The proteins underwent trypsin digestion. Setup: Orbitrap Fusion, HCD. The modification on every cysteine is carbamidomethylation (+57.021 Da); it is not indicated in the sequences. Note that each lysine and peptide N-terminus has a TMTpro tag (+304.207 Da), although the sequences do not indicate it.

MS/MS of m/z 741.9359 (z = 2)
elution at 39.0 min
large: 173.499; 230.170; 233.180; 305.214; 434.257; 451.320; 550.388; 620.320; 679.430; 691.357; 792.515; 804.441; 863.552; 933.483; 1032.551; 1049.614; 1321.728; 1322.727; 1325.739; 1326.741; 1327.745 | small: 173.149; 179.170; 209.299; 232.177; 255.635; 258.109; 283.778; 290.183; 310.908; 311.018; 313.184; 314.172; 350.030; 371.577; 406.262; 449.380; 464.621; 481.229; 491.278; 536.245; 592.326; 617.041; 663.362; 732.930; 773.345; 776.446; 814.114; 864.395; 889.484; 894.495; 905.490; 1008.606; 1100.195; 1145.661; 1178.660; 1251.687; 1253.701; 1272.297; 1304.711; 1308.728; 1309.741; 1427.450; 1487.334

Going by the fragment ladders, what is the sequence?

Neutral mass 1481.857 Da (precursor m/z 741.9359, 2+).

The y ladder begins at 19.018 (water plus a proton) and is read from the C-terminus:
y1 451.320: +432.302 = K(+304.21)
y2 550.388: +99.068 = V
y3 679.430: +129.042 = E
y4 792.515: +113.085 = L/I
y5 863.552: +71.037 = A
y ion 1049.614: +186.062 = a gap that could be W, or A + D, or E + G
Going from the last y ion to the whole peptide (MH+): 433.25 = E with the terminal +304.21

b series from the N-terminal end, starting value H+ (1.007):
b1 434.257: +433.250 = E with the terminal +304.21
b2 491.278: +57.021 = G
b3 620.320: +129.042 = E
b4 691.357: +71.037 = A
b5 804.441: +113.084 = L/I
b6 933.483: +129.042 = E
b7 1032.551: +99.068 = V
Last b -> MH+ - H2O (whole peptide): 432.30 = K(+304.21)

The matching sequence is EGEALEVK, which has a calculated mass of 1481.859 Da. Caveat: nothing in these steps tells L from I.

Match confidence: near certain
Matched peaks: int GEA 258.109, whole tag 305.214, int EAL 314.172, a1 406.262, b1 434.257, y1 451.320, b2 491.278, y2 550.388, a3 592.326, b3 620.320, a4 663.362, y3 679.430, b4 691.357, parent-H2O(2+) 732.930, a5 776.446, y4 792.515, b5 804.441, y5 863.552, a6 905.490, b6 933.483, b7 1032.551, y7 1049.614